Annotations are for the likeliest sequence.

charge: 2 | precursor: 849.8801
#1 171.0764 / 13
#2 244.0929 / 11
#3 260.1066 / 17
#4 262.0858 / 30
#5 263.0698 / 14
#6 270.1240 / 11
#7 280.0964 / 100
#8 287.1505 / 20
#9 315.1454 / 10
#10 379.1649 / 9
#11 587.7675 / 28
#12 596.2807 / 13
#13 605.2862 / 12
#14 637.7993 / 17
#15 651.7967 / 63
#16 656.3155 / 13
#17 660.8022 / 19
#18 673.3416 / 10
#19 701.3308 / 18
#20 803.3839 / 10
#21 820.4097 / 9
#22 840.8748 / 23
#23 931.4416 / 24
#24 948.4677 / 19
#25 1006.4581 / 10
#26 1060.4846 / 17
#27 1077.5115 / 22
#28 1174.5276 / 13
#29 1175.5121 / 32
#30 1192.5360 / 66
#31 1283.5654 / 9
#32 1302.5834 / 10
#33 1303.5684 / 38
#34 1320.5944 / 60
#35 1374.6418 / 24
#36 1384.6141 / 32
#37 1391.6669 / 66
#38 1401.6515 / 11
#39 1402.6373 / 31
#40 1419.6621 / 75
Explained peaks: 244.09 [int(DQ)], 260.11 [int(VC(+57.02))], 262.09 [y2-H2O], 280.10 [y2], 287.15 [a2], 315.15 [b2], 379.16 [y3], 587.77 [b9-H2O++], 651.80 [b10-H2O++], 656.32 [b5-NH3], 660.80 [b10++], 673.34 [b5], 701.33 [b11-H2O++], 803.38 [b6-NH3], 820.41 [b6], 840.87 [precursor-H2O++], 931.44 [b7-NH3], 948.47 [b7], 1060.48 [b8-NH3], 1077.51 [b8], 1174.53 [b9-H2O], 1175.51 [b9-NH3], 1192.54 [b9], 1283.57 [y10], 1302.58 [b10-H2O], 1303.57 [b10-NH3], 1320.59 [b10], 1384.61 [y11], 1391.67 [a11], 1401.65 [b11-H2O], 1402.64 [b11-NH3], 1419.66 [b11]
Suggested sequence: QWTTRFQEDQVC(+57.02)T, 99%
Molecular formula: C72H107N21O25S
Precursor mass error: -0.7 ppm
Intensity explained: 89%
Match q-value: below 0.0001
Species: Homo sapiens
Measured neutral mass: 1697.746 Da

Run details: The study covers Homo sapiens and Mus musculus. The study asks how the dioxygenase JMJD5 acts on its targets and identifies arginine hydroxylation of ISY1, which then inhibits PRMT6. These runs analyse ISY1 in the presence of wild-type or catalytically dead JMJD5, in triplicate, presumably to detect the JMJD5-dependent hydroxylation. Experimental condition: genotype: JMJD5 catalytically dead mutant. Protease used: trypsin. Peptides were fragmented with HCD and the spectra were recorded on Orbitrap Fusion Lumos.